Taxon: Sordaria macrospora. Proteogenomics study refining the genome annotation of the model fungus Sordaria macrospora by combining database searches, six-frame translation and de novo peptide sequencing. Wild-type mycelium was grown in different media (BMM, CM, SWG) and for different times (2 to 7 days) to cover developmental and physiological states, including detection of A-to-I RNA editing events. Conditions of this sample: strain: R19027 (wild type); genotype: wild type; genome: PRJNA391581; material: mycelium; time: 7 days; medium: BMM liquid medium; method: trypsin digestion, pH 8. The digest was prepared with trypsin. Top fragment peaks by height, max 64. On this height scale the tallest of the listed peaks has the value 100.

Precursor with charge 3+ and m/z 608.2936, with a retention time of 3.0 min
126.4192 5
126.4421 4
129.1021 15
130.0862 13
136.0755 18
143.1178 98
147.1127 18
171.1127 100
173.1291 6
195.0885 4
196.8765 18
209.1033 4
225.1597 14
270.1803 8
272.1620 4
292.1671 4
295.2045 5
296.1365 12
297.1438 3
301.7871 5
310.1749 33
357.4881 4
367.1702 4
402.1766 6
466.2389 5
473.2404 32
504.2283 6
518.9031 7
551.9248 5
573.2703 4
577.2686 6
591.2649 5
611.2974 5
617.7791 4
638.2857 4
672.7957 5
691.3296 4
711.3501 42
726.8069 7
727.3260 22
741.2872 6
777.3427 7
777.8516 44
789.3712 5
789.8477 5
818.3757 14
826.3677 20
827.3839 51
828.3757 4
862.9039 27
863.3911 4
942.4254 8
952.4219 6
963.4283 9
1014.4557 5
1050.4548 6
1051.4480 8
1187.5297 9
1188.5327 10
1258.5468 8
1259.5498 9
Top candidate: VAVTGHAHSHN(deam)THYYK
Posterior probability: 0.98
Modified residues: deamidation on N11; Error: +2.4 ppm; Explained intensity: 61%; Cleavages seen: 11 of 15; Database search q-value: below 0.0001; Observed mass: 1821.859 Da; Stretches of unproven order: V1-A2, T4-H6, T12-H13
Identified fragments:
147.1127 → y1
310.1749 → y2
473.2404 → y3
711.3501 → y5
826.3677 → y6
963.4283 → y7
1050.4548 → y8
1187.5297 → y9
1258.5468 → y10
777.3427 → y13++
171.1127 → b2
270.1803 → b3
129.1021 → y1-H2O
130.0862 → y1-NH3
292.1671 → y2-H2O
297.1438 → y4-NH3++
818.3757 → y14-NH3++
143.1178 → a2
195.0885 → int(GH)
209.1033 → int(HA)
272.1620 → int(AVT)
296.1365 → int(TGH)
367.1702 → int(TGHA)
402.1766 → int(THY)
136.0755 → imm(Y)
1188.5327 → y9 13C
1259.5498 → y10 13C